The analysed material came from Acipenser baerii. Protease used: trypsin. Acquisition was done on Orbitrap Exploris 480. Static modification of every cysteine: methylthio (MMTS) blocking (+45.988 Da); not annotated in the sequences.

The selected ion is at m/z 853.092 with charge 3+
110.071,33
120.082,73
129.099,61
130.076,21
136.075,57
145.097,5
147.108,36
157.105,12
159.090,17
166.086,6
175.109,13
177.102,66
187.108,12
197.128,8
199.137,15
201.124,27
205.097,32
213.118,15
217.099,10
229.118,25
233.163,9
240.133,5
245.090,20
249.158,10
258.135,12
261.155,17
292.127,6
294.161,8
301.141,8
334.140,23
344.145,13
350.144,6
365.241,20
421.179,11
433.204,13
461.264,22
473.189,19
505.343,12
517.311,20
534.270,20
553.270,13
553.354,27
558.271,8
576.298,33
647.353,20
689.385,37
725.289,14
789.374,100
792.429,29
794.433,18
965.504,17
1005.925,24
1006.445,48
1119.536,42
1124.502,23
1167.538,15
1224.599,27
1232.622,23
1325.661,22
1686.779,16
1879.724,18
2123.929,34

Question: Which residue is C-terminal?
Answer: Lysine (K).

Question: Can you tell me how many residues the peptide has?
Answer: 23 amino acid residues.

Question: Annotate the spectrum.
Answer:
y2	261.155
y5	576.298
y6	689.385
y11	1224.599
y12	1325.661
b2	229.118
b3	344.145
b4	473.189
b9	1006.445
b10	1119.536
b11	1232.622
a2	201.124
internal PDH	350.144
internal PDHAL	534.270
internal PDHALL	647.353
imm H	110.071
imm Y	136.075

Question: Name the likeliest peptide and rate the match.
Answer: LDDELPDHALLTGSDLYIDSLNK
Confidence: 0.99

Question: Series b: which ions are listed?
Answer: b2, b3, b4, b9, b10 and b11.

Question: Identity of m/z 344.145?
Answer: m/z 344.145, ion b3, the first 3 residues (LDD), charge 1+.

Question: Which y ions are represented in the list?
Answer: y2, y5, y6, y11 and y12.